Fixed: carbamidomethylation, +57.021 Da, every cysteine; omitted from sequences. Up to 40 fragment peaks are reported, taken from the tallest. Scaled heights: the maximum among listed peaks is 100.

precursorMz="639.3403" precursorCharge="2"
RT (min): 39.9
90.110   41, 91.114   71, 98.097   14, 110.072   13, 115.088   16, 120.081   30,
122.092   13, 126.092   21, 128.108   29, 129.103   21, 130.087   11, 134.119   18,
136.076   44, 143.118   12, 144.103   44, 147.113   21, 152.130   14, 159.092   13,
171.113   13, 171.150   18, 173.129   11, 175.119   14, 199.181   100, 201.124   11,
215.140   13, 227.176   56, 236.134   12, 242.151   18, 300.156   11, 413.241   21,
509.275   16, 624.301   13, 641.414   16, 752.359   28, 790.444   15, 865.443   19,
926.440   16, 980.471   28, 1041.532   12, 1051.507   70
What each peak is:
199.18 a2
1051.51 y10
227.18 b2
120.08 imm. F
980.47 y9
752.36 y7
147.11 y1
413.24 b4
129.10 y1-H2O
865.44 y8
242.15 int(IQ)
509.28 y5
624.30 y6
130.09 y1-NH3
300.16 int(LAD)
201.12 y2-NH3
Assignment: ILADIQDGSFAK
Posterior probability: 0.99
Alternatives: none
PTMs: none | Molecular formula: C57H92N14O19 | Monoisotopic mass: 1276.6663 Da | Error: -0.2 ppm | Cleavages seen: 7 of 11 | Neutral mass: 1276.666 Da

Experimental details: Sample conditions: organism: mouse cecal microbiota; treatment: 100% U-13C glucose labelling; medium: deoxygenated M9 medium with 0.3 g/L sodium thioglycolate; setting: anaerobic incubation. The proteins had been digested by trypsin. Run on Orbitrap Fusion Lumos, fragmented with HCD.